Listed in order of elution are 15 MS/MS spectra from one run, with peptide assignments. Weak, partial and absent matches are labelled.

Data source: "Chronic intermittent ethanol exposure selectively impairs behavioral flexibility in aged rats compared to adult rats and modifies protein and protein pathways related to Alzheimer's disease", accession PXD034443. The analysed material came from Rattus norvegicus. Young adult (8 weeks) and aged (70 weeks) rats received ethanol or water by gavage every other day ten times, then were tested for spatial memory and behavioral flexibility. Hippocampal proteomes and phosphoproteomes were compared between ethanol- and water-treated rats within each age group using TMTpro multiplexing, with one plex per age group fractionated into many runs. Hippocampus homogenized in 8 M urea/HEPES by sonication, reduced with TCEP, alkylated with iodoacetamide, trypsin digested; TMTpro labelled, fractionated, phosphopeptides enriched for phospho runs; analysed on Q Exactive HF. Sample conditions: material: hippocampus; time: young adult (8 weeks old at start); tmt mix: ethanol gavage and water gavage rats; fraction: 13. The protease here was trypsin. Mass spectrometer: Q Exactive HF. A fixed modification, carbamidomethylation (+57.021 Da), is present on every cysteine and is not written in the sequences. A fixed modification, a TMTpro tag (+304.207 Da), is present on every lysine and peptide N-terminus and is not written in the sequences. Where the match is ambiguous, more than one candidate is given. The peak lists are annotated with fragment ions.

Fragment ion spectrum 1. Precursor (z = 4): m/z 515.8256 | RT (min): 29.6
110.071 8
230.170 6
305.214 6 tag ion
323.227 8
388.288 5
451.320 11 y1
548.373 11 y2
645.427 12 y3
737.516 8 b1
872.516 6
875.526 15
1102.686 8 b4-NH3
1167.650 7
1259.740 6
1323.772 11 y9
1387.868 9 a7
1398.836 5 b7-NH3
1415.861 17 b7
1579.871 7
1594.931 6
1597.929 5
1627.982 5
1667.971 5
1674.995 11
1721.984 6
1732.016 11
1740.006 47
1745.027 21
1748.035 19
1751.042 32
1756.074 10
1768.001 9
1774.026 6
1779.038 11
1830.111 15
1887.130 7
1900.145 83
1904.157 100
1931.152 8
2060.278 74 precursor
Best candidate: KPERPAQPPK
Est. probability: 0.90
Precursor error: +0.4 ppm; Backbone bonds with an ion: 4 of 9; Taxon: Rattus norvegicus

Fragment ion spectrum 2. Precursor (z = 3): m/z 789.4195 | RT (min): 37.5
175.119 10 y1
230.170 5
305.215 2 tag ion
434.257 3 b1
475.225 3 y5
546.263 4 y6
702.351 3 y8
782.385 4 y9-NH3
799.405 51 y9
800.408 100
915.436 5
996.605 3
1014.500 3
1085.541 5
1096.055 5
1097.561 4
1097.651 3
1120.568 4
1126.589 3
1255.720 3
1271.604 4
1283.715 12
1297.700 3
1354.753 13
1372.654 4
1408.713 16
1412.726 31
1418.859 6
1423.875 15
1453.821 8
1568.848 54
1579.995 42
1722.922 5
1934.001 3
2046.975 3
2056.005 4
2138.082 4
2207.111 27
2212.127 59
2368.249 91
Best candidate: EKETGEAVDPGVAGAGDR
Est. probability: 0.90
Precursor error: -0.2 ppm; Backbone bonds with an ion: 6 of 17; Taxon: Rattus norvegicus

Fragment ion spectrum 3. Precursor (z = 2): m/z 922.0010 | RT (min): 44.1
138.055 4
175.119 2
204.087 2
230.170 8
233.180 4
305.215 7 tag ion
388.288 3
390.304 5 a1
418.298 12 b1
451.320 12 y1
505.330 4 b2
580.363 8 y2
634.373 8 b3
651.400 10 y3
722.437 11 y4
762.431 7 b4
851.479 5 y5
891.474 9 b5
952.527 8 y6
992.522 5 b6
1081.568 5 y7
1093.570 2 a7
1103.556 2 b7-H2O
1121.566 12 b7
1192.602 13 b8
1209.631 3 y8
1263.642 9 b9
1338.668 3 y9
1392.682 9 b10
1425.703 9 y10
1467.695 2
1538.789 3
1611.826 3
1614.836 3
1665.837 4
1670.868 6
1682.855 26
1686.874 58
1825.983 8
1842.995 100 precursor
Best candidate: LSEQETEAAEK
Est. probability: 0.99
Precursor error: +0.4 ppm; Backbone bonds with an ion: 10 of 10; Taxon: Rattus norvegicus

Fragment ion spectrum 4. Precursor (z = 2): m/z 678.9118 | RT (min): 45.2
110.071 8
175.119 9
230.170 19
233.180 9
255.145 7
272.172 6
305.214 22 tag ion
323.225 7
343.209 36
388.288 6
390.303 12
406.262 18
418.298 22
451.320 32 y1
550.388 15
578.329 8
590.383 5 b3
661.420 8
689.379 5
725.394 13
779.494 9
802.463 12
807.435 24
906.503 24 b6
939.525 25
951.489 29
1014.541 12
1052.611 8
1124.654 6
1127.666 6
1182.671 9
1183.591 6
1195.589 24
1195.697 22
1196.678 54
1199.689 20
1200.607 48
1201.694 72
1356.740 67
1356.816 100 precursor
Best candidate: SVVMANK
Est. probability: 0.40

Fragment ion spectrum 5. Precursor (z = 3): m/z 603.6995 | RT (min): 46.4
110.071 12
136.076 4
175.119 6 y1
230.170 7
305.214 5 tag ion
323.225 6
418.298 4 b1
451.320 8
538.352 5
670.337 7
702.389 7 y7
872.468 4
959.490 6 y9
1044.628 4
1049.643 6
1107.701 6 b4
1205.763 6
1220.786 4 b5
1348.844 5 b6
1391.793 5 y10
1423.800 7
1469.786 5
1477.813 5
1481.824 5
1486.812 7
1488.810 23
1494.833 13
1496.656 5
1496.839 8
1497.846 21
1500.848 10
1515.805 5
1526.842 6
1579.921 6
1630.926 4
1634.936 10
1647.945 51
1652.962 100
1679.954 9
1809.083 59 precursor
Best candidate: LKQELQAAGSR
Est. probability: 0.90
Precursor error: +0.1 ppm; Backbone bonds with an ion: 6 of 10

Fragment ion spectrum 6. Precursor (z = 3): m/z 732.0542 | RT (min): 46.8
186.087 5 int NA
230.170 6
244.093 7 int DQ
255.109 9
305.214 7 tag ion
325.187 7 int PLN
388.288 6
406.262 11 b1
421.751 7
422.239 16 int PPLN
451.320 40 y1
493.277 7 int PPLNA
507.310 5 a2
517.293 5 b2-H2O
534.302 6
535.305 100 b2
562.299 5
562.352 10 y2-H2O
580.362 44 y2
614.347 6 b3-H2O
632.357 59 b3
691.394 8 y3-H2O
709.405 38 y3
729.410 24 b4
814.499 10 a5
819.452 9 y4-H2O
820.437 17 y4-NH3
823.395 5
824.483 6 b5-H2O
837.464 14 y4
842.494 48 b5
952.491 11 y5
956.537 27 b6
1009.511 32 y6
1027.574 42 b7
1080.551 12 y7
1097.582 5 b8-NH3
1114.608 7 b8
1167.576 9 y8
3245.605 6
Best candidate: TEPPLNASAGDQEEK
Est. probability: 0.99
Precursor error: -0.1 ppm; Backbone bonds with an ion: 14 of 14; Taxon: Rattus norvegicus

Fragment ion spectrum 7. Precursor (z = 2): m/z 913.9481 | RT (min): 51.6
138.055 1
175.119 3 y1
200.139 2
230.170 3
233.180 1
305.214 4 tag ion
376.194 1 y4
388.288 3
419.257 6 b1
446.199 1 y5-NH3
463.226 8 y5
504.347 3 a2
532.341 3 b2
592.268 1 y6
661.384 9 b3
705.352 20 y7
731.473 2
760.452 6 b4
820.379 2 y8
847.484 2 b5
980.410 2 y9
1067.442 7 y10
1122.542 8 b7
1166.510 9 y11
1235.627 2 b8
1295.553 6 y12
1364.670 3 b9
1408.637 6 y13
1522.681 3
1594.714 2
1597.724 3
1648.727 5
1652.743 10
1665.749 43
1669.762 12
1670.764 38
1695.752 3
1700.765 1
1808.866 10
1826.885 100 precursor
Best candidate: NLEVSCDLESGGSR
Est. probability: 0.99
Precursor error: +0.9 ppm; Backbone bonds with an ion: 11 of 13; Taxon: Rattus norvegicus

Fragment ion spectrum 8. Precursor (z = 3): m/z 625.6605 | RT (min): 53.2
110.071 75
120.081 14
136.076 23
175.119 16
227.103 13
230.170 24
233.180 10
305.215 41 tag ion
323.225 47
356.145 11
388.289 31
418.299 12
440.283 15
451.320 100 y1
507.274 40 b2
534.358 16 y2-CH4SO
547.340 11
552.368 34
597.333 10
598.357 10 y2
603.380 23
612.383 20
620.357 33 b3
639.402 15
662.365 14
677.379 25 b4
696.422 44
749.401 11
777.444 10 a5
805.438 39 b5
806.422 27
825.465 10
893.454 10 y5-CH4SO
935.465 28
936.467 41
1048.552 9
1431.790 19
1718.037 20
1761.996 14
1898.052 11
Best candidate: SDLGQLDDEM(ox)K
Est. probability: 0.99
Precursor error: +0.4 ppm; Backbone bonds with an ion: 6 of 10; Taxon: Rattus norvegicus
Another precursor seems to contribute: LEDSGELEGSTK, 3+, precursor 625.01. Ions: b2 at 547.340 | y2 at 552.368 | y3 at 639.402 | b3 at 662.365 | y4 at 696.422 | b4 at 749.401 | b5 at 806.422 | y5 at 825.465 | b6 at 935.465 | b7 at 1048.552

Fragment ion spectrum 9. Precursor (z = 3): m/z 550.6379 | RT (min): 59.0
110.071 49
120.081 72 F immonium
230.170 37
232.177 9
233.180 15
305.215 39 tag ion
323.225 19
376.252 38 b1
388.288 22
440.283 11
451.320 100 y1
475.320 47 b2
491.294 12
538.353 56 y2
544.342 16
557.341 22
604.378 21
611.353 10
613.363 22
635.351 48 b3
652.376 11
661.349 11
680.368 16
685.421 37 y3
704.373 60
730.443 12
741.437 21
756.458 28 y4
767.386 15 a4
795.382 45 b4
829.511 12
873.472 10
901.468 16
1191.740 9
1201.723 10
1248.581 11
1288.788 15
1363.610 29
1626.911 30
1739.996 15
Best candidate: AVCCVAFSK
Est. probability: 0.99
Precursor error: -0.5 ppm; Backbone bonds with an ion: 8 of 8; Taxon: Rattus norvegicus

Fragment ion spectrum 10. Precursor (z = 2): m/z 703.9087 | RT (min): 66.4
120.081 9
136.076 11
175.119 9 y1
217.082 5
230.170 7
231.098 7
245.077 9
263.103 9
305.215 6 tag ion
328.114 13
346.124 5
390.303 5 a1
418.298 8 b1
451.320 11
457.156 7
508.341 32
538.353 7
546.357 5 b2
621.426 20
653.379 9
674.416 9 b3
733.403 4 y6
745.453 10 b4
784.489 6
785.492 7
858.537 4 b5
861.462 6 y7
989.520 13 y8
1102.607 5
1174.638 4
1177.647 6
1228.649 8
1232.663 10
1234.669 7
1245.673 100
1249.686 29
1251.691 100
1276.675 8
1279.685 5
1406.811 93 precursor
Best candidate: LQQALTCLR
Est. probability: 0.90
Precursor error: -0.5 ppm; Backbone bonds with an ion: 6 of 8; Taxon: Rattus norvegicus

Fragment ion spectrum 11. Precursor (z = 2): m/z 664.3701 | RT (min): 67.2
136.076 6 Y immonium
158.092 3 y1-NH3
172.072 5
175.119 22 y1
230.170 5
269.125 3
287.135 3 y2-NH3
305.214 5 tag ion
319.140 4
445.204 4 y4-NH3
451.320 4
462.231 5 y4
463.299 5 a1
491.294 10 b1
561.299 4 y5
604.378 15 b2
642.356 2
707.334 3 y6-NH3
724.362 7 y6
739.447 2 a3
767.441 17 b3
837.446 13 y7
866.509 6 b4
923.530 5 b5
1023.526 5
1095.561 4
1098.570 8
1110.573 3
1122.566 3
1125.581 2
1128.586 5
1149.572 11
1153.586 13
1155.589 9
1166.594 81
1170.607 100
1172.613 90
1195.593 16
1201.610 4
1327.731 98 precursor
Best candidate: WLYVGTER
Est. probability: 0.99
Precursor error: -0.0 ppm; Backbone bonds with an ion: 6 of 7

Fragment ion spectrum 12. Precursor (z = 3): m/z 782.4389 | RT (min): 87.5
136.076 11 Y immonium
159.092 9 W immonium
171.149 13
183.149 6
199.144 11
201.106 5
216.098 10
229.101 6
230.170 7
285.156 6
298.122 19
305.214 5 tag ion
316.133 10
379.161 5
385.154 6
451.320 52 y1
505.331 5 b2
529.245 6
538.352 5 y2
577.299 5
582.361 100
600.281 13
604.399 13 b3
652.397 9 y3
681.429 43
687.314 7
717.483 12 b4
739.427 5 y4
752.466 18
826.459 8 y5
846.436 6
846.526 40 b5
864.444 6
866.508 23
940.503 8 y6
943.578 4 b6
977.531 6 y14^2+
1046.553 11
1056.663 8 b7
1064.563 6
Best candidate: SIVLEPIYWNSSNSK
Est. probability: 0.99
Precursor error: +1.1 ppm; Backbone bonds with an ion: 13 of 14; Taxon: Rattus norvegicus

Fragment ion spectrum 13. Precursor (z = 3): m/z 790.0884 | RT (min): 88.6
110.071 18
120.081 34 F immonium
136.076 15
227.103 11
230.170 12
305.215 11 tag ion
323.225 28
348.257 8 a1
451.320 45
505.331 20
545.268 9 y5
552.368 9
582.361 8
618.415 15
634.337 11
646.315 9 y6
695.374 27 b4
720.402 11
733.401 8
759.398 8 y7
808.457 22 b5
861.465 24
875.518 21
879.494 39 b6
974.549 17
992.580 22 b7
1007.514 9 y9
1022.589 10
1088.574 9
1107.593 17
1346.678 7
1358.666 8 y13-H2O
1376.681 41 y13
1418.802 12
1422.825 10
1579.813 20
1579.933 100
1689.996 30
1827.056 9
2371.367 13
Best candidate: ATSMLALPGSQTFLTPGESR
Est. probability: 0.90
Precursor error: +0.2 ppm; Backbone bonds with an ion: 8 of 19; Taxon: Rattus norvegicus

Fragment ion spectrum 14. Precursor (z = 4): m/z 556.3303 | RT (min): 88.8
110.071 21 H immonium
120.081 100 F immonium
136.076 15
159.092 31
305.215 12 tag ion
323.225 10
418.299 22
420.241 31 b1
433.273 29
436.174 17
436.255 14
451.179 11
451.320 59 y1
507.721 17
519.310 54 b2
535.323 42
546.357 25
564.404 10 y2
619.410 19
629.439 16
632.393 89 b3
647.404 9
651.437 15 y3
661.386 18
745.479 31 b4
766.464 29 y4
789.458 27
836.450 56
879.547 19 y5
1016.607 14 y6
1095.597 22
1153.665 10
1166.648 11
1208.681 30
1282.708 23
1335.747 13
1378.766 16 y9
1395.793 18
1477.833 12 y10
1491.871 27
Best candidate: DVLLVTFNHLDSIK
Est. probability: 0.99
Precursor error: -2.1 ppm; Backbone bonds with an ion: 11 of 13

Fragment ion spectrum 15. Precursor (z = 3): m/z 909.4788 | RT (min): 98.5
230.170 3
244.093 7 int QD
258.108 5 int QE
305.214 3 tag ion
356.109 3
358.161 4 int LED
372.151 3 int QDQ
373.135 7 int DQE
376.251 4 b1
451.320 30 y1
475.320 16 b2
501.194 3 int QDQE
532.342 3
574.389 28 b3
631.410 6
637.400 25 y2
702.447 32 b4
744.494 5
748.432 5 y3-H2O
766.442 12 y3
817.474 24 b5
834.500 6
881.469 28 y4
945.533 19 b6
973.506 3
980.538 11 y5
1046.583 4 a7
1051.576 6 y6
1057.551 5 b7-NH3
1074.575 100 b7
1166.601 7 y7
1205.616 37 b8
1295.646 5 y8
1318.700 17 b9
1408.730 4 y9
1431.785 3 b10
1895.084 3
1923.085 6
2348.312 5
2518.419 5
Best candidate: AVVQDQEMILEDAVDEWK
Est. probability: 0.99
Precursor error: +0.6 ppm; Backbone bonds with an ion: 17 of 17